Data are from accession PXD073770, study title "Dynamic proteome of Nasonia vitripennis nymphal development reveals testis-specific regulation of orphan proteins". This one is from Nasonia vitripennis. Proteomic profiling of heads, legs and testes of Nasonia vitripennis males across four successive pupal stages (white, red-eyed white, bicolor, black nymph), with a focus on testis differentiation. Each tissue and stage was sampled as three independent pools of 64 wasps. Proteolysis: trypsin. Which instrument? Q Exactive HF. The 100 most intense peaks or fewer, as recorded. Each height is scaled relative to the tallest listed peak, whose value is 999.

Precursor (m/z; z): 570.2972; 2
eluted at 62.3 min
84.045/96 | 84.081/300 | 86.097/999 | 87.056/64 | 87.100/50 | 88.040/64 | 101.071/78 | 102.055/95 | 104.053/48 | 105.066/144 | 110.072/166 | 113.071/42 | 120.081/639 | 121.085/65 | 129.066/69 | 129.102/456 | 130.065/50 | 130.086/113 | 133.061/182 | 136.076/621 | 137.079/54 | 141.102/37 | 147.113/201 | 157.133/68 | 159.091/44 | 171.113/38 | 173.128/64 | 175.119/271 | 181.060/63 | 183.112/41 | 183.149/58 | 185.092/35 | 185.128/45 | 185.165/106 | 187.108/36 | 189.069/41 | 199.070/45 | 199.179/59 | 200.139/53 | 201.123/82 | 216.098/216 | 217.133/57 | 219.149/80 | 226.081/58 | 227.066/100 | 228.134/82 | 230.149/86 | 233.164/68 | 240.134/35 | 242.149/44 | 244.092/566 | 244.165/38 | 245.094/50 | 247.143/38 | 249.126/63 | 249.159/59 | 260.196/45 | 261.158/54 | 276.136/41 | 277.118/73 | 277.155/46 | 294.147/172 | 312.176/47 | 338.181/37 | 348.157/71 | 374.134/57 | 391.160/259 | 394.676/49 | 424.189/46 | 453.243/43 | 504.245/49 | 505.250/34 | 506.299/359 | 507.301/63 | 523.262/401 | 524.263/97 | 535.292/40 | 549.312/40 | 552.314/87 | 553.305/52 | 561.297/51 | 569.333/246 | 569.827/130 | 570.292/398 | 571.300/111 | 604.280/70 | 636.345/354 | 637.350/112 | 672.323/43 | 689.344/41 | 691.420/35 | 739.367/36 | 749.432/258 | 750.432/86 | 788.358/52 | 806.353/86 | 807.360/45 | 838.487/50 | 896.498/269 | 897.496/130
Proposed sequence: DQFLIGQYR
Certainty: 0.99
Molecular formula: C52H78N14O15
Theoretical neutral mass: 1138.5771 Da
Error: +2.4 ppm
Matched intensity: 54%
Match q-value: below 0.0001
Order taken from the database: D1-Q2, G6-Q7
Peak assignments: L/I immonium (86.097) | F immonium (120.081) | Y immonium (136.076) | b2 (244.092) | y4 (523.262) | prec++ (570.292) | y5 (636.345) | y1 (175.119) | y7 (896.498) | b3 (391.160) | y6 (749.432) | a2 (216.098) | y7 isotope (897.496) | y5 isotope (637.350) | b2-NH3 (227.066) | y4 isotope (524.263) | Q-NH3 immonium (84.045) | y6 isotope (750.432) | Q immonium (101.071) | FL-CO internal (233.164) | F immonium isotope (121.085) | a1 (88.040) | b2-H2O (226.081) | b3-NH3 (374.134) | Y immonium isotope (137.079) | FL internal (261.158) | L/I immonium isotope (87.100) | b2 isotope (245.094) | b4 (504.245) | QF internal (276.136) | IG internal (171.113) | y2 (338.181) | y4-H2O (505.250)